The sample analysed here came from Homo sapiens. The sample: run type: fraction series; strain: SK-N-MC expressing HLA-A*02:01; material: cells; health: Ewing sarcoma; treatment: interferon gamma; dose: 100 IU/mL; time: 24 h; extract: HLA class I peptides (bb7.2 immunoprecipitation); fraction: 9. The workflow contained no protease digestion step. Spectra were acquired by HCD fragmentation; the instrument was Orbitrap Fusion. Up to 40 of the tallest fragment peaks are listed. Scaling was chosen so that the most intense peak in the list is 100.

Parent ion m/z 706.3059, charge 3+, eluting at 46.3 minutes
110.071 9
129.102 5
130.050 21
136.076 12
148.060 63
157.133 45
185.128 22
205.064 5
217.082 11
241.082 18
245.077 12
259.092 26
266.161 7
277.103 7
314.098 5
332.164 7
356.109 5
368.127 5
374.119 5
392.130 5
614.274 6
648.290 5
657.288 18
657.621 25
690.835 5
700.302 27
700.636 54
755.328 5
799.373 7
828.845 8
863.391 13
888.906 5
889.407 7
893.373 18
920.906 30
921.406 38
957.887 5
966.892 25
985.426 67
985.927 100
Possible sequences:
1. ALM(+15.99)GYATHKYLDSEEDEE - high
Molecular formula: C90H133N21O36S
Calculated monoisotopic mass: 2115.8943 Da
Error: +0.8 ppm
Explained intensity: 84%
From protein: Interferon alpha-inducible protein 6 (IFI6, P09912)
Protein positions: 113-130
Observed mass: 2115.896 Da
Order not shown by the fragments: A1-L2, G4-D12, S13-E15
Ion assignments:
110.071 9 Imm-H
129.102 5 unknown
130.050 21 y1-H2O
136.076 12 Imm-Y
148.060 63 y1
157.133 45 a2
185.128 22 b2
205.064 5 int(M(+15.99)G)
217.082 11 int(SE)
241.082 18 unknown
245.077 12 int(ED)
259.092 26 y2-H2O
266.161 7 int(HK)
277.103 7 y2
314.098 5 unknown
332.164 7 b3
356.109 5 unknown
368.127 5 int(M(+15.99)GY)
374.119 5 y3-H2O
392.130 5 y3
614.274 6 unknown
648.290 5 unknown
657.288 18 unknown
657.621 25 unknown
690.835 5 b12^2+
700.302 27 precursor-H2O^3+
700.636 54 precursor-NH3^3+
755.328 5 unknown
799.373 7 unknown
828.845 8 unknown
863.391 13 b15^2+
888.906 5 unknown
889.407 7 unknown
893.373 18 y15^2+
920.906 30 b16^2+
921.406 38 b16^2+ isotope
957.887 5 y16-H2O^2+
966.892 25 y16^2+
985.426 67 b17^2+
985.927 100 b17^2+ isotope